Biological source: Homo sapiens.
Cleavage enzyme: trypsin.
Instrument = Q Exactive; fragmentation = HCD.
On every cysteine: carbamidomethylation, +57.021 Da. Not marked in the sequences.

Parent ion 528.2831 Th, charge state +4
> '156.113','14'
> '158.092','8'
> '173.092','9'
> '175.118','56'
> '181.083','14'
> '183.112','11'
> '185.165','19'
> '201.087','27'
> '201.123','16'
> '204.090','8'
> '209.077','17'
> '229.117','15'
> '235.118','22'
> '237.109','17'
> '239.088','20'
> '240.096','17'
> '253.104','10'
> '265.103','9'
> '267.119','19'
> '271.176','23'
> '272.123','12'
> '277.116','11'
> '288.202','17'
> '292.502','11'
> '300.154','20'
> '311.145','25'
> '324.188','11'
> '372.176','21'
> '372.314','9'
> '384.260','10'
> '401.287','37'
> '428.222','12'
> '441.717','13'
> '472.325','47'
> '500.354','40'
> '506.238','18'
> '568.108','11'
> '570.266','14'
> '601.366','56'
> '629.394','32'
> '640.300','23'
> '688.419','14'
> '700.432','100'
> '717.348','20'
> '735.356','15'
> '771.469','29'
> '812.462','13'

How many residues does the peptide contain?
It contains 18 residues.

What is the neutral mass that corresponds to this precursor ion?
M = (m/z − 1.00728) × 4 = 2109.103 Da.

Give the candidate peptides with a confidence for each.
PHHYSIFEQASIVEALLR
Certainty: 0.99
Could also be: -

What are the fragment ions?
158.092  y1-NH3
173.092  int. EA-CO
175.118  y1
183.112  int. SI-H2O
201.087  int. EA
201.123  int. SI
229.117  int. VE
235.118  b2
271.176  y2-NH3
277.116  int. FE
288.202  y2
300.154  int. VEA
372.176  b3
384.260  y3-NH3
401.287  y3
441.717  b7++
472.325  y4
506.238  b8++
570.266  b9++
601.366  y5
640.300  b11-H2O++
700.432  y6
717.348  b6-H2O
735.356  b6